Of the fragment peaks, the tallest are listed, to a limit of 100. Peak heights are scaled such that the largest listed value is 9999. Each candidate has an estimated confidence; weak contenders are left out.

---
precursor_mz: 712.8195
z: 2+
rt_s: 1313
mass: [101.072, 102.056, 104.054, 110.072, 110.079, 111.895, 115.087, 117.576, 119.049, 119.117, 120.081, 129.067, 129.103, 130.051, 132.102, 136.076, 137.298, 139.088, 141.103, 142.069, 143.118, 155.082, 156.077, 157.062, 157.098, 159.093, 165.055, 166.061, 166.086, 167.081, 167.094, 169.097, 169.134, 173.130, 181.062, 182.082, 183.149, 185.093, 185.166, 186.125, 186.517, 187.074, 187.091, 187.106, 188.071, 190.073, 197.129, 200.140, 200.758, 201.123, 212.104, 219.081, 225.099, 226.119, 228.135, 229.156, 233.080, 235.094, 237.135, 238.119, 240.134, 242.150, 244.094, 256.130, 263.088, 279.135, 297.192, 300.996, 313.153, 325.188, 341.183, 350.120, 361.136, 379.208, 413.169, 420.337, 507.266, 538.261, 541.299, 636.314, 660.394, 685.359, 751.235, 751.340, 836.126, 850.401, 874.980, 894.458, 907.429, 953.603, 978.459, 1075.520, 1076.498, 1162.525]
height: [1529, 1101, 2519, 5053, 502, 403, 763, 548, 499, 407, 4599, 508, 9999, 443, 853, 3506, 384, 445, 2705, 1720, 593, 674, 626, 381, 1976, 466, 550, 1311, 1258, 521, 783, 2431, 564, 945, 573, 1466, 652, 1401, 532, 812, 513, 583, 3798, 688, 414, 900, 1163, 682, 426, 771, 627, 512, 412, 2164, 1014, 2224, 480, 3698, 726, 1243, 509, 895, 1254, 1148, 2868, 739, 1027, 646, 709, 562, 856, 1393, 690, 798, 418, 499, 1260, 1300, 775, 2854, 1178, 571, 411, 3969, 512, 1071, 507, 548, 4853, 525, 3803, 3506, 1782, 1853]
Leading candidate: MMSPAGVDEQGRF - almost certain
Modifications: none | Molecular formula: C59H93N17O20S2 | Calculated monoisotopic mass: 1423.6224 Da | Mass error: +1.4 ppm | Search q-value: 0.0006 | Precursor neutral mass: 1423.624 Da
Peak assignments:
y8: 907.429
imm F: 120.081
y6: 751.340
y9: 978.459
a2: 235.094
y10: 1075.520
b2: 263.088
y5: 636.314
imm M: 104.054
internal PAG: 226.119
imm Q: 101.072
b3: 350.120
y10²⁺: 538.261
y4: 507.266
y1: 166.086
internal SPA-H2O: 238.119
internal SPA: 256.130
imm E: 102.056
y7: 850.401
internal AGV: 228.135
y3: 379.208
internal PAGV: 325.188

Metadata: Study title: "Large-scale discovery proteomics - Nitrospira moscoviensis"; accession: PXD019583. The sample was obtained from Nitrospira moscoviensis. The sample was digested using chymotrypsin. Instrument | Q Exactive.